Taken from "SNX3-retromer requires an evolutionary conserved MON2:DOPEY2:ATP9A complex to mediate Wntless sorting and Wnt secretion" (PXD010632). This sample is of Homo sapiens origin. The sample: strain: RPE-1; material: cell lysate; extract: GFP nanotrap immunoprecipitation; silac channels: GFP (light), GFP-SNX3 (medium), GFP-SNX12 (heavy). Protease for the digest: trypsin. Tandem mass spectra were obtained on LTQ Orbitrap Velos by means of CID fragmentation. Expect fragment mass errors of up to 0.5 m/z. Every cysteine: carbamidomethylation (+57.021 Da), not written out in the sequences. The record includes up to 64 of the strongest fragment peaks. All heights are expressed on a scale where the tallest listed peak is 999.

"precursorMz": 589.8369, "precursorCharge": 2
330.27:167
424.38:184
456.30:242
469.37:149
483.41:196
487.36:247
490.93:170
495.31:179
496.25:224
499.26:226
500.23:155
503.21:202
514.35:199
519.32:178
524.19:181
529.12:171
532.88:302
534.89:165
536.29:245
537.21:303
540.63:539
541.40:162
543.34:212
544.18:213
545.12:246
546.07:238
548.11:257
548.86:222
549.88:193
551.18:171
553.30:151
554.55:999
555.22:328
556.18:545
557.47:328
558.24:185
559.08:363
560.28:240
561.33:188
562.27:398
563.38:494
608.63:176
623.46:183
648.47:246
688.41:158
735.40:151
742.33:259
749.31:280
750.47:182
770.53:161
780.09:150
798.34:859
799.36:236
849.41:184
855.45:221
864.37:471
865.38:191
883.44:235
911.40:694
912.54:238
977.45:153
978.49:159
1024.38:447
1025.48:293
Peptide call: R[Label:13C(6)15N(4)]YPEGGQILK[Label:13C(6)15N(2)] - 0.98
PTMs: a heavy SILAC label on R1 and a heavy SILAC label on K10
Calculated monoisotopic mass: 1177.6574 Da
Mass error: +1.5 ppm
Backbone bonds with an ion: 5 of 9
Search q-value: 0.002
Protein: Sacsin (SACS, Q9NZJ4)
Protein positions: 106-115
Taxon: Homo sapiens
Order not fixed by the main ion series: R1-Y2, P3-E4, G5-Q7
Labelled peaks: 330.27 (b2) | 556.18 (b4) | 623.46 (y6) | 735.40 (y7-NH3) | 798.34 (b7) | 799.36 (b7 iso1) | 849.41 (y8) | 911.40 (b8) | 912.54 (b8 iso1) | 1024.38 (b9) | 1025.48 (b9 iso1)